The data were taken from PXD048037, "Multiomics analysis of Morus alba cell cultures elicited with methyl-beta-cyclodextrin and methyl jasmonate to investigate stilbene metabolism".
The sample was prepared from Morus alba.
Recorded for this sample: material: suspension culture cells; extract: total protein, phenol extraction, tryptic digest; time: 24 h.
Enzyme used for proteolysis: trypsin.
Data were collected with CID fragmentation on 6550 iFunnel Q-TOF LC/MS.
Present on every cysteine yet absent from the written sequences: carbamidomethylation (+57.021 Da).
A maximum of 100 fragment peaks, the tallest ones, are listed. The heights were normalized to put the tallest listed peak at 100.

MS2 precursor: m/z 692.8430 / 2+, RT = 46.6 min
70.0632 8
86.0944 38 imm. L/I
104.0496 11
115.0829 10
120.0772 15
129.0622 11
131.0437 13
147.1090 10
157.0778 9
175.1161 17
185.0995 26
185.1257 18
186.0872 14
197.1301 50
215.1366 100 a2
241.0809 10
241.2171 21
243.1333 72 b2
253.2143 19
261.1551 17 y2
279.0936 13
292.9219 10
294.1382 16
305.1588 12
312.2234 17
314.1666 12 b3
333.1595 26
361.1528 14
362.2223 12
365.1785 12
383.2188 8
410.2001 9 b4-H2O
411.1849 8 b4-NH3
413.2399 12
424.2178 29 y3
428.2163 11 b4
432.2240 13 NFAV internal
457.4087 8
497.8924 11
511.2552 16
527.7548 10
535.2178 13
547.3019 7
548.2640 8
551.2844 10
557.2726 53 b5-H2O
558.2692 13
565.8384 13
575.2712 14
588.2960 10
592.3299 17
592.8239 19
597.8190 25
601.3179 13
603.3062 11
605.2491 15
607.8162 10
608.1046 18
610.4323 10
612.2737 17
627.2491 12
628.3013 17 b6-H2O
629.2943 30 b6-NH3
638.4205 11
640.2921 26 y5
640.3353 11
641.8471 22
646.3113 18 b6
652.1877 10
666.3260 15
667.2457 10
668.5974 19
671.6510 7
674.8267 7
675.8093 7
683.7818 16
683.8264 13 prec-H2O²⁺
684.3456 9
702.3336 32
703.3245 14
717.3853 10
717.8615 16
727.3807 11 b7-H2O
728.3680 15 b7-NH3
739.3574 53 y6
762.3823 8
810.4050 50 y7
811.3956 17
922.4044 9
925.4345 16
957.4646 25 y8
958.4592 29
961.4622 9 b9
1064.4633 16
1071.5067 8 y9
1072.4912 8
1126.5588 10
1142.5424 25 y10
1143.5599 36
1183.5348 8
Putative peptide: EIANFAVSEYNK
Posterior probability: 99%
Modified residues: none
Chemical formula: C62H93N15O21
Calculated mass: 1383.6670 Da
Precursor error: +3.2 ppm
Share of listed intensity explained: 38%
Cleavages seen: 8 of 11
Measured neutral mass: 1383.671 Da
Stretches of unproven order: E1-I2, S8-E9, N11-K12